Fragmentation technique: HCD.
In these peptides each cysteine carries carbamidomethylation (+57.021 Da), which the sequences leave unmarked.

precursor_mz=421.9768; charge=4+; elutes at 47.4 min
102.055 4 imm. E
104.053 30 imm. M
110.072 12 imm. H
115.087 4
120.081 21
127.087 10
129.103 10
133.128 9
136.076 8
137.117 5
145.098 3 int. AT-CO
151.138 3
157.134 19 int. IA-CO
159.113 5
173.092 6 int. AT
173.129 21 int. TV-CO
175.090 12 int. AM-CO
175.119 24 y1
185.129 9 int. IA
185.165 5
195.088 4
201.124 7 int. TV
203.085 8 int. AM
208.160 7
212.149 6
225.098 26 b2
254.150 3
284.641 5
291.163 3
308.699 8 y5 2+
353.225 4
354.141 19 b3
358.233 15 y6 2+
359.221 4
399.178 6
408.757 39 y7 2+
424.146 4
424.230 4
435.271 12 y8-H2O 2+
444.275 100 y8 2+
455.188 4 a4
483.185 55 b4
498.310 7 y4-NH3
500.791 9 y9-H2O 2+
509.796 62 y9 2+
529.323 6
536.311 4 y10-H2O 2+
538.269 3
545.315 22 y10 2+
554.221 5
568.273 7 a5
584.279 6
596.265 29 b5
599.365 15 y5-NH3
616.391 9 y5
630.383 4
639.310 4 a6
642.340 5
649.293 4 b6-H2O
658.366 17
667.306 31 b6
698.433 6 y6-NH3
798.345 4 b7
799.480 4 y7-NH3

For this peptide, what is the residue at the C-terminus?
R, that is, arginine.

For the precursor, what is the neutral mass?
A neutral mass of 1683.878 Da follows from (m/z − 1.00728) × 4.

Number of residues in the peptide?
It contains 15 residues.

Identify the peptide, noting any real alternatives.
SHEEIAMATVTALRR (0.99)